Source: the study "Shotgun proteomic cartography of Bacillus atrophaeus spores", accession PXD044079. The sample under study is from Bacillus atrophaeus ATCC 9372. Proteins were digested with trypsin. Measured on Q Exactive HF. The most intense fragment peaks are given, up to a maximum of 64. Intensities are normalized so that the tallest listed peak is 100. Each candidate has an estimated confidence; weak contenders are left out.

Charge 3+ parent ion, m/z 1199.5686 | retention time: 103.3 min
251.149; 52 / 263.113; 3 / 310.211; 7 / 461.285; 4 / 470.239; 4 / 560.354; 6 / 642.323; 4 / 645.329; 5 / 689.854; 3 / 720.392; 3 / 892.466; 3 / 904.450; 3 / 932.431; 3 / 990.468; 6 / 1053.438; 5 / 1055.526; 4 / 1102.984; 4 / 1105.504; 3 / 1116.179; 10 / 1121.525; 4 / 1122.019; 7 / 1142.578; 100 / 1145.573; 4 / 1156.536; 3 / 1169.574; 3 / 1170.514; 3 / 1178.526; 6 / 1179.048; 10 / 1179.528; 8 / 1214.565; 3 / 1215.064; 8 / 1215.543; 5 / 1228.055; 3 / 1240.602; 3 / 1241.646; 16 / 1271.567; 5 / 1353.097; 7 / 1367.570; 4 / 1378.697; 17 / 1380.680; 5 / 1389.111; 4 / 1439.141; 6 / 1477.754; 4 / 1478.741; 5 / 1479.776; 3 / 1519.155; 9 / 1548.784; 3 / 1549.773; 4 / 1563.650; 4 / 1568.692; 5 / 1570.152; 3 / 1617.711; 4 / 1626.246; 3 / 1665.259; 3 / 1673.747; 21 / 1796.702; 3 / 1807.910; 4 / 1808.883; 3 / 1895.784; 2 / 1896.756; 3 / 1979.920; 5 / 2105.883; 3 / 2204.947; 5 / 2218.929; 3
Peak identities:
| m/z | ion |
|---|---|
| 645.329 | y6 |
| 932.431 | y9 +SAE |
| 1142.578 | y11 +PL |
| 1241.646 | y12 +V |
| 1378.697 | y13 +H |
| 689.854 | y13(2+) |
| 1477.754 | y14 +V |
| 1548.784 | y15 +A |
| 1807.910 | y17 +QM |
| 904.450 | y17(2+) |
| 1979.920 | y19 +GD |
| 990.468 | y19(2+) |
| 1121.525 | y21(2+) +FD |
| 1179.048 | y22(2+) +D |
| 1214.565 | y23(2+) +A |
| 1271.567 | y24(2+) +N |
| 1353.097 | y25(2+) +Y |
| 1439.141 | y27(2+) +TA |
| 1519.155 | y28(2+) +C(cam) |
| 1568.692 | y29(2+) +V |
| 1673.747 | y31(2+) +PL |
| 1116.179 | y31(3+) |
| 251.149 | b2 +LH |
| 461.285 | b4 +PL |
| 560.354 | b5 +V |
| 720.392 | b6 +C(cam) |
| 892.466 | b8 +TA |
| 1055.526 | b9 +Y |
| 1169.574 | b10 +N |
| 1240.602 | b11 +A |
| 1617.711 | b14 +DFD |
| 1178.526 | b21(2+) |
| 1228.055 | b22(2+) +V |
| 1170.514 | y22-NH3(2+) |
| 1665.259 | y31-NH3(2+) |
| 310.211 | int(PLV) |
| 470.239 | int(PLVC(cam)) |
| 642.323 | int(PLVC(cam)TA) |
| 1122.019 | y21(2+) M+1 |
| 1215.064 | y23(2+) M+1 |
Candidates, best first:
* LHPLVC(cam)TAYNADFDGDQMAVHVPLSAEAQAEAR [confident]
PTMs: carbamidomethylation on C6; Chemical formula: C155H238N44O51S2; Calculated monoisotopic mass: 3595.6824 Da; Mass error: +0.4 ppm; Share of listed intensity explained: 80%; Bond coverage: 18 of 32; Stretches of unproven order: L1-H2, P3-L4, T7-A8, F13-D14, G15-D16, Q17-M18, P23-L24, S25-E27, A28-R33